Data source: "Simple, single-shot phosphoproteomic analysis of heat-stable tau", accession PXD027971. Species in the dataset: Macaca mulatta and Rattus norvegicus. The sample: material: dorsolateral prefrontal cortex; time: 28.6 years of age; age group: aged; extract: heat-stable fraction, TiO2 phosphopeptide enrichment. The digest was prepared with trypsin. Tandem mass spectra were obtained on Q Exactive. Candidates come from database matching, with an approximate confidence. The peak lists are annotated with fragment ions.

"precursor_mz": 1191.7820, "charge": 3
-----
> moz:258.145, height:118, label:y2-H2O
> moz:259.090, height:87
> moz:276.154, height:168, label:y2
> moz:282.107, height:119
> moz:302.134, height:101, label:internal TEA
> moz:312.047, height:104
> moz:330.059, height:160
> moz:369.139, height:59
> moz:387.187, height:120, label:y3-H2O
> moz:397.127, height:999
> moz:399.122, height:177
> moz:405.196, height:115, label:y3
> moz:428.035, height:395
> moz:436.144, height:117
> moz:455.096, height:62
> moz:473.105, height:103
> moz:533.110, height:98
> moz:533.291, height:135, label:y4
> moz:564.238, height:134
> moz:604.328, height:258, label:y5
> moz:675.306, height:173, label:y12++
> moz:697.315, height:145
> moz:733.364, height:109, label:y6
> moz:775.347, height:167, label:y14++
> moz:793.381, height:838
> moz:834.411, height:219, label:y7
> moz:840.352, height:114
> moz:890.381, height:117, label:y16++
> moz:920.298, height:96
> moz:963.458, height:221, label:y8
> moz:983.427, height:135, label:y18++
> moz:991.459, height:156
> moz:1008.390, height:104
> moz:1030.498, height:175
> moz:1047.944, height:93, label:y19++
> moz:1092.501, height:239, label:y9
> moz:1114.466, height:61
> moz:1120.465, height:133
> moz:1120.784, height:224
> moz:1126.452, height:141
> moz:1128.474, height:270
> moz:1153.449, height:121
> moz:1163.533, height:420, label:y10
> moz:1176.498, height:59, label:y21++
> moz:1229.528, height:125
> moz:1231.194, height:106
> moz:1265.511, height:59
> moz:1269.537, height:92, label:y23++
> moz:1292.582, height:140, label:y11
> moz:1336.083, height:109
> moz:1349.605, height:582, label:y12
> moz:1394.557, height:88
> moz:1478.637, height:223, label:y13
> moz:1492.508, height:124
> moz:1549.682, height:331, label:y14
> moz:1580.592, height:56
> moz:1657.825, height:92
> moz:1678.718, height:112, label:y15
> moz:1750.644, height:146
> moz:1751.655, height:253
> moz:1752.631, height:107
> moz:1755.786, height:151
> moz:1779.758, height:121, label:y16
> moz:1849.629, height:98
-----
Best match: EGS[+79.9663]S[+79.9663]EKEEGEQEEGETEAEGEAEETEAKEEK, probability 0.99
Mods: phosphorylation on S3 and phosphorylation on S4 | Molecular formula: C134H211N35O75P2 | Calculated mass: 3572.3248 Da | Mass error: -0.2 ppm | Explained intensity: 41% | Cleavages seen: 19 of 30 | Protein match: Neurofilament medium polypeptide (NEFM, F6XT64) | Measured neutral mass: 3572.324 Da | Order not fixed by the main ion series: E1-E8, G9-E10, Q11-E12, G14-E15, E30-K31